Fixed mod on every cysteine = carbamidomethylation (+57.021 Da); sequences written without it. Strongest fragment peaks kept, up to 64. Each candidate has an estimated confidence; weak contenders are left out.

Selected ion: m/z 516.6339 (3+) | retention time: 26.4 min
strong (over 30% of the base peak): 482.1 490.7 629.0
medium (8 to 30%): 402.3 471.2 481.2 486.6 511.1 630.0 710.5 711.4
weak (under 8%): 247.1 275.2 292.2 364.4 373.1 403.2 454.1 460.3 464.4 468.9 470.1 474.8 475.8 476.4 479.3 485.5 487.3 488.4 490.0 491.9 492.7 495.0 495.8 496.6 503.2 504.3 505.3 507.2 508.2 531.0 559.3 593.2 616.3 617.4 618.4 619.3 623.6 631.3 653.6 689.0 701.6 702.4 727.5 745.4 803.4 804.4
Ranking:
* KYPVKEPFVELAK: 99%
PTMs: none; Molecular formula: C75H118N16O19; Error: +2.6 ppm; Matched intensity: 23%; Order not shown by the fragments: P3-K5, P7-V9, E10-K13
Annotated peaks:
mz,ion
460.3,y(4)
803.4,y(7)
402.3,y(7) 2+
629.0,y(11) 2+
710.5,y(12) 2+
616.3,b(5)
471.2,b(4)-NH3
727.5,b(6)-H2O
804.4,y(7) isotope

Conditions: The sample analysed here came from Eubacterium limosum. Recorded for this sample: strain: ATCC 8486; genome: CP019962.1; material: cells; treatment: gamma-butyrobetaine as growth substrate; dose: 50 mM; medium: defined anaerobic low salt medium. Protein digestion was performed with trypsin. Instrument for these spectra: Orbitrap Fusion. The fragment scans are low resolution (about ±0.5 m/z).